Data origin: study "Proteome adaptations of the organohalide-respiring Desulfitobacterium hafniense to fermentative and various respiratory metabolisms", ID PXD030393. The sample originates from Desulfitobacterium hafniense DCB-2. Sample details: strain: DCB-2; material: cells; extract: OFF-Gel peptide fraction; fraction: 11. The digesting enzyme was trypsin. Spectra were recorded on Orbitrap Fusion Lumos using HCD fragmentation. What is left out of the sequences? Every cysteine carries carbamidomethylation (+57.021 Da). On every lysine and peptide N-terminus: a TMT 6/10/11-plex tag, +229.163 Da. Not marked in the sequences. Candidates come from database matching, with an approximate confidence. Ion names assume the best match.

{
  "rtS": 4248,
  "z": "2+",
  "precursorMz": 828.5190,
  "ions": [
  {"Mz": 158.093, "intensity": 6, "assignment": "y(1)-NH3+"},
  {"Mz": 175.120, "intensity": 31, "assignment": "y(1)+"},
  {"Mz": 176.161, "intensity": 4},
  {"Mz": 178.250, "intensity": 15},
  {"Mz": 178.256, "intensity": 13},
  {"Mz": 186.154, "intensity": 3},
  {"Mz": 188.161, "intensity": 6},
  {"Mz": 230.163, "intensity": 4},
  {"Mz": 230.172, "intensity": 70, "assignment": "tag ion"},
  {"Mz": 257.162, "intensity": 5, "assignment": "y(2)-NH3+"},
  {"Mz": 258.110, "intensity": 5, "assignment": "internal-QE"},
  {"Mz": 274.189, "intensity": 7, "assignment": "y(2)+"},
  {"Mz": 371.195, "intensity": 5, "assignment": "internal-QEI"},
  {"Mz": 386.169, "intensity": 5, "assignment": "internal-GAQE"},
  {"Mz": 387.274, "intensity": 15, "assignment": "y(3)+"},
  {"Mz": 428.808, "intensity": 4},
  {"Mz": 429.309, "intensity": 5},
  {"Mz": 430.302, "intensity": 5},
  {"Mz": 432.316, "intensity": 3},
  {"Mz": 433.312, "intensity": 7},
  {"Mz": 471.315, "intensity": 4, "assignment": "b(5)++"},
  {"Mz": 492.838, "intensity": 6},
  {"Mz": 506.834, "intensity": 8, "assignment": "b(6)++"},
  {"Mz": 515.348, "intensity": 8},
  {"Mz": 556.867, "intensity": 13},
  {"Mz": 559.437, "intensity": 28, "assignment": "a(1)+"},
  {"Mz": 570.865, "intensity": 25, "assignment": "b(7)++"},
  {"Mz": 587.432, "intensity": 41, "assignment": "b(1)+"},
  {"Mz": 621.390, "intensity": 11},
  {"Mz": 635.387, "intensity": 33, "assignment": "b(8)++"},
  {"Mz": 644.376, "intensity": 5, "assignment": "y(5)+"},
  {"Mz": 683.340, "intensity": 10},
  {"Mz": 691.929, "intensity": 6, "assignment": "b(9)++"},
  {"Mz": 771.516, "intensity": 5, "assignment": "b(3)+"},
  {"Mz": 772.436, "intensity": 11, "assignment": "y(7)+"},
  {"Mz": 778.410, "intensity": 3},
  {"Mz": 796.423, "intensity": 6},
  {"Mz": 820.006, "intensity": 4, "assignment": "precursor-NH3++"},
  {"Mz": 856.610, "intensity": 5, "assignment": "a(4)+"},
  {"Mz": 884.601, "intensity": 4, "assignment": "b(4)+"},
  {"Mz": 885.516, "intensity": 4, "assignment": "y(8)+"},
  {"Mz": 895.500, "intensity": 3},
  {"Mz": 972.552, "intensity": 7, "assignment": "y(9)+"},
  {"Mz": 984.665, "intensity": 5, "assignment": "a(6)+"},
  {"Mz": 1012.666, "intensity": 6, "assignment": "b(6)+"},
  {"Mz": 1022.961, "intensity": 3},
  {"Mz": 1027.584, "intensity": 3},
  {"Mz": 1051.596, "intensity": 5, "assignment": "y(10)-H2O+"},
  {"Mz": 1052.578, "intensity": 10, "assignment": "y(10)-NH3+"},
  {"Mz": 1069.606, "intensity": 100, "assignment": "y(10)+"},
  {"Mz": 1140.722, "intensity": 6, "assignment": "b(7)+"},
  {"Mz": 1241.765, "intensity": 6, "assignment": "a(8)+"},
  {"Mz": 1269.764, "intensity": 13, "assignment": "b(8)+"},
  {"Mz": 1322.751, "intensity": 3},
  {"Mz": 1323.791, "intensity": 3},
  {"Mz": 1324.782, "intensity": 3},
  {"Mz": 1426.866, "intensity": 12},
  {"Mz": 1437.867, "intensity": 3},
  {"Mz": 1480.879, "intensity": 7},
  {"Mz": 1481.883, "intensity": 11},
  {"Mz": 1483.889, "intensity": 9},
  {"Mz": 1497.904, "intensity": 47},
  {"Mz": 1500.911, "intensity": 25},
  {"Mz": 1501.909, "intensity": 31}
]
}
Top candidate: KPSIGAQEIVR (99%)
Formula: C68[13C]8H132N18[15N]2O20
Calculated mass: 1655.0136 Da
Explained intensity: 63%
Bonds covered: 10 of 10
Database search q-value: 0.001
Protein match: Phosphate transport regulator (Dhaf_4359, B8FVG2)
Residues: 105-115
Organism: Desulfitobacterium hafniense
Measured neutral mass: 1655.023 Da
Order taken from the database: none